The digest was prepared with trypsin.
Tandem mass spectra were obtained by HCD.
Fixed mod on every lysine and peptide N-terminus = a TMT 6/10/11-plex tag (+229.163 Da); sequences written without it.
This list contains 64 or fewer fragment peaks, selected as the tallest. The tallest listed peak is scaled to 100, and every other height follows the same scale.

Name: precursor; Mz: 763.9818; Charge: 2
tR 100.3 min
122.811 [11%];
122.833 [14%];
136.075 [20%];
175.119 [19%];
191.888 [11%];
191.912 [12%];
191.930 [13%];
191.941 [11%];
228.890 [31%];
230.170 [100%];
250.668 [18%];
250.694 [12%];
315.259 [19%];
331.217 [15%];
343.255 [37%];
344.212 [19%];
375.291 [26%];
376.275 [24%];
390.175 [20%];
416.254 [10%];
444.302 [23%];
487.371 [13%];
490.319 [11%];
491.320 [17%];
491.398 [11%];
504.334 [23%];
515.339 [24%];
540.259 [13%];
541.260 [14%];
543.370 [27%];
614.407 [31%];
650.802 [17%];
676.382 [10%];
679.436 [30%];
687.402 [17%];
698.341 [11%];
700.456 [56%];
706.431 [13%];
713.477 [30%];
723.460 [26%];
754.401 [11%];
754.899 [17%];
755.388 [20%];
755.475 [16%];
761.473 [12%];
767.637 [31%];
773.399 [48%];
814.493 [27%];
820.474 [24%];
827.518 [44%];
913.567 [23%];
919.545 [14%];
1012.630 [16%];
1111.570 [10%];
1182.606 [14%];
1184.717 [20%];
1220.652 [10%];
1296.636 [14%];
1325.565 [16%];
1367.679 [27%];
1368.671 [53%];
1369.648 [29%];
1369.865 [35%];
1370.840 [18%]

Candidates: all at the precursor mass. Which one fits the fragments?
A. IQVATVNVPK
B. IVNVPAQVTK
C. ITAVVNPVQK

Answer: C, ITAVVNPVQK.

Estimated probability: 0.90
Fragment matches: whole tag (230.170), a1 (315.259), b1 (343.255), y1 (376.275), b2 (444.302), y2 (504.334), b3 (515.339), b4 (614.407), y4 (700.456), b5 (713.477), p-NH3 2+ (755.475), y5 (814.493), b6 (827.518), y6 (913.567), y7 (1012.630), y9 (1184.717)